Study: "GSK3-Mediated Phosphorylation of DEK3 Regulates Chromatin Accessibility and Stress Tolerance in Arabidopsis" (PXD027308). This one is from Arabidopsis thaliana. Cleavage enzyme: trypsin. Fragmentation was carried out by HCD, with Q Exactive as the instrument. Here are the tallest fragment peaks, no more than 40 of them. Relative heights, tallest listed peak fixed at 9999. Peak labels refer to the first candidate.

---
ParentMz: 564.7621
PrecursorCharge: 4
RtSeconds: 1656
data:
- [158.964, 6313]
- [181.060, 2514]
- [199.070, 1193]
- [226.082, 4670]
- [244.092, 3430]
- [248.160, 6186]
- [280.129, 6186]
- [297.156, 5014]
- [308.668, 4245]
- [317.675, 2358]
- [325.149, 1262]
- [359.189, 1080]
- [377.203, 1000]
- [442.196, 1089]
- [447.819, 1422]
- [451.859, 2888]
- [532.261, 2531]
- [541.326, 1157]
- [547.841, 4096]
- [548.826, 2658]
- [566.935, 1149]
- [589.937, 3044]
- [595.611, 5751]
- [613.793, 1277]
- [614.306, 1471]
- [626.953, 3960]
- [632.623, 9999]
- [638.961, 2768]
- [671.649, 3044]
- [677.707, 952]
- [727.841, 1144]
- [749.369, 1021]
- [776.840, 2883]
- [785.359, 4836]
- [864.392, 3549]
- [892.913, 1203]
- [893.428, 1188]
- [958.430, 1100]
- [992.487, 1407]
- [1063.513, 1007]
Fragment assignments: y2 (248.160), y3 (377.203), y5^2 (317.675), y6 (749.369), y7 (864.392), y8 (992.487), y9 (1063.513), y9^2 (532.261), y10^2 (613.793), y12^2 (727.841), y13^2 (785.359), y15^2 (892.913), y15^3 (595.611), y17^3 (671.649), b2 (244.092), y3-H2O (359.189), y5-H2O^2 (308.668), y13-NH3^2 (776.840), b2-H2O (226.082), b3-H2O (325.149)
Best match: ENVESKDNNYAKDDEKETK
Estimated confidence: confident, 99%
Mods: none; Theoretical neutral mass: 2255.0190 Da; Precursor mass error: +0.1 ppm; Bonds covered: 12 of 18; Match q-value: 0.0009; Order not fixed by the main ion series: E1-N2, V3-E4, S5-K6, E15-K16, T18-K19